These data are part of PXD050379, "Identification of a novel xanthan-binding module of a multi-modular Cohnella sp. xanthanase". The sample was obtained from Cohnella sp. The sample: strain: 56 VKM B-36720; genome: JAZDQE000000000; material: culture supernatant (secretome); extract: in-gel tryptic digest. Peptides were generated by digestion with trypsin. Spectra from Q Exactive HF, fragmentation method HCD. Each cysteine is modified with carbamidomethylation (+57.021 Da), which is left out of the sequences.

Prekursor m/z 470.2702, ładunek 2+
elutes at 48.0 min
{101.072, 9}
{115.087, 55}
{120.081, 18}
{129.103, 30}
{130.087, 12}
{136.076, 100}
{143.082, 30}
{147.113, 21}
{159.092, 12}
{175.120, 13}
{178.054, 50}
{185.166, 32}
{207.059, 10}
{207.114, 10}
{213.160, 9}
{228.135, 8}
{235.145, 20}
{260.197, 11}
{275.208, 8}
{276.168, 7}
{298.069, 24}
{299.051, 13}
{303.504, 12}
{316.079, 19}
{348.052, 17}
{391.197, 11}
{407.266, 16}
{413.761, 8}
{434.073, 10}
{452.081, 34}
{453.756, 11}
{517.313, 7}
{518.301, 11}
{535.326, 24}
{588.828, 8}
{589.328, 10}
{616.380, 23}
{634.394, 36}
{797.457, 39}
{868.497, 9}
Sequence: AAYVQFLK - 99%
Elemental formula: C46H70N10O11 | Calculated monoisotopic mass: 938.5226 Da | Error: +3.5 ppm | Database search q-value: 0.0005 | Precursor neutral mass: 938.526 Da | Residues the ladder does not order: none
What each peak is:
imm. Q: 101.072
a(2)+: 115.087
imm. F: 120.081
y(1)-H2O+: 129.103
y(1)-NH3+: 130.087
imm. Y: 136.076
b(2)+: 143.082
y(1)+: 147.113
internal-VQ: 228.135
y(2)+: 260.197
internal-YVQ: 391.197
y(3)+: 407.266
y(4)-H2O+: 517.313
y(4)-NH3+: 518.301
y(4)+: 535.326
y(5)+: 634.394
y(6)+: 797.457
y(7)+: 868.497